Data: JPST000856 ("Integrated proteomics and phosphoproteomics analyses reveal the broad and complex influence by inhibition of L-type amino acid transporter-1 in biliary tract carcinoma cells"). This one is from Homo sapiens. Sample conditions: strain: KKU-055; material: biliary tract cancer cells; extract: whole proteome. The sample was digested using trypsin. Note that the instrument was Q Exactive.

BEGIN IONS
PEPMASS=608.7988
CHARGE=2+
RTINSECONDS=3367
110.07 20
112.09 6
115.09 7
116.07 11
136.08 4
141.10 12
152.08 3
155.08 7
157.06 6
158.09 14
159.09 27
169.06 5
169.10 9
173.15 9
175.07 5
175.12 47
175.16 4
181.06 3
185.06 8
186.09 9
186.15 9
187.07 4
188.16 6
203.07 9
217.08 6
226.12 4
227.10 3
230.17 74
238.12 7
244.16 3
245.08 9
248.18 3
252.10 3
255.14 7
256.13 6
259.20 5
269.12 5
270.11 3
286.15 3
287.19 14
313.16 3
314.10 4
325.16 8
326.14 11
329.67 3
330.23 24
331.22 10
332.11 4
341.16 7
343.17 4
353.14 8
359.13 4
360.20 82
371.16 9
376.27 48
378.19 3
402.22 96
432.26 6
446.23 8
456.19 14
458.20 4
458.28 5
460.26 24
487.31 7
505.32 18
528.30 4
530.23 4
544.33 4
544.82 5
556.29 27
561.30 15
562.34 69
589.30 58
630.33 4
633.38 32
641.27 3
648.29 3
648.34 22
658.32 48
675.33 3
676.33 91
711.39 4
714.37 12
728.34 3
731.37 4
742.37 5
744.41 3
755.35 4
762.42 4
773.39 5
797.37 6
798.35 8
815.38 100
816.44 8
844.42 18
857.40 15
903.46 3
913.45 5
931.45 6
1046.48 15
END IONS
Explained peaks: 175.12 = y1; 360.20 = y3; 238.12 = y4 2+; 815.38 = y7; 287.19 = b1; 402.22 = b2; 556.29 = b4; 742.37 = b5; 857.40 = b6; 158.09 = y1-NH3; 286.15 = y2-NH3; 343.17 = y3-NH3; 458.20 = y4-NH3; 798.35 = y7-NH3; 259.20 = a1; 528.30 = a4; 714.37 = a5; 270.11 = DPG internal; 341.16 = PGW internal; 359.13 = GWN[+0.9840] internal; 456.19 = DPGW internal; 641.27 = PGWN[+0.9840]GQ internal; 112.09 = imm(R-NH3); 159.09 = imm(W); 230.17 = cleaved tag
Possible sequences:
1. [+229.1629]-GDPGWN[+0.9840]GQR [99%]
Modifications: a TMT 6/10/11-plex tag on the N-terminus and deamidation on N6; Elemental formula: C49[13C]4H78N15[15N]O17; Share of listed intensity explained: 41%; Bonds covered: 6 of 8; Source protein: Calcium homeostasis endoplasmic reticulum protein (CHERP, Q8IWX8)